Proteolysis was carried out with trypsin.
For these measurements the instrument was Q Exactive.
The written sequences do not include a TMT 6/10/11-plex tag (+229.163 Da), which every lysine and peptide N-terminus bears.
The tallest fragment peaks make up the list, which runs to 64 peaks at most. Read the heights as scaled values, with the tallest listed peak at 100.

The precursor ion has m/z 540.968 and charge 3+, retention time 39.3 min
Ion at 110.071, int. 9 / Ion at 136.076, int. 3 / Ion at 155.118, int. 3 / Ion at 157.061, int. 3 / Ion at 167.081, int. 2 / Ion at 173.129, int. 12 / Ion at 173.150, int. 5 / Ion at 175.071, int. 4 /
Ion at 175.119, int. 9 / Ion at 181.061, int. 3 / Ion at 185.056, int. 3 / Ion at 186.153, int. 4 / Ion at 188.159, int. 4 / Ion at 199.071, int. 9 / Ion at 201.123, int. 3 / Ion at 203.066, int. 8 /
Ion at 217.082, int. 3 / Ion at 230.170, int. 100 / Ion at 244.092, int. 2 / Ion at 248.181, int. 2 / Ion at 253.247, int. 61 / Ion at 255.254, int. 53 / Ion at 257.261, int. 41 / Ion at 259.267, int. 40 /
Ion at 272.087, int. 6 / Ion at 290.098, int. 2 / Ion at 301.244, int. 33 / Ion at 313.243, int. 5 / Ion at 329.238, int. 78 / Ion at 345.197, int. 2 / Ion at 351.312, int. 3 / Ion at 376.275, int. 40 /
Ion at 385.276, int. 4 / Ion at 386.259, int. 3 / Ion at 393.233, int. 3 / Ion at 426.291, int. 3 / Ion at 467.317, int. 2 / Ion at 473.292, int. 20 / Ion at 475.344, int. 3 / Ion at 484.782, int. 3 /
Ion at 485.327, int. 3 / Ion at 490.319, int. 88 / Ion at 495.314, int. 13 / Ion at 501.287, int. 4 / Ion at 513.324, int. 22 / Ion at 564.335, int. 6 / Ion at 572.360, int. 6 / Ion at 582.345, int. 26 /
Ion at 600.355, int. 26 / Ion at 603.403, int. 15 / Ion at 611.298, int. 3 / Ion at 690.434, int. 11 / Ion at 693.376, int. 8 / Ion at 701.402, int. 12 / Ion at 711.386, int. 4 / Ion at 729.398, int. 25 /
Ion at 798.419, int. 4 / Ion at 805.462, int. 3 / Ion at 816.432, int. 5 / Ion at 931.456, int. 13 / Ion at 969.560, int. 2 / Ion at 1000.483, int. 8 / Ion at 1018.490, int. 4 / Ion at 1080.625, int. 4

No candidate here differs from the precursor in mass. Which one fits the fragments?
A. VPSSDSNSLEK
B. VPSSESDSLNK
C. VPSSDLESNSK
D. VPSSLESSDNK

B = VPSSESDSLNK. b and y ions that find a matching peak: 5 for A, 13 for B, 5 for C and 6 for D.

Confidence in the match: 0.99
Peak assignments: whole tag = 230.170; y2 = 490.319; b1 = 329.238; y1 = 376.275; a1 = 301.244; b4 = 600.355; b4-H2O = 582.345; b5 = 729.398; b3 = 513.324; y2-NH3 = 473.292; y3 = 603.403; b3-H2O = 495.314; b7 = 931.456; internal SL-CO = 173.129; a5 = 701.402; y4 = 690.434; internal SE-H2O = 199.071; internal SD = 203.066; b8-H2O = 1000.483; internal SDS-H2O = 272.087; a4 = 572.360; b6 = 816.432; b8 = 1018.490; b6-H2O = 798.419; b5-H2O = 711.386; internal SS = 175.071; internal SE = 217.082; a3 = 485.327; y5 = 805.462; internal SS-H2O = 157.061; b2 = 426.291; internal SD-H2O = 185.056; internal SL = 201.123; internal SDS = 290.098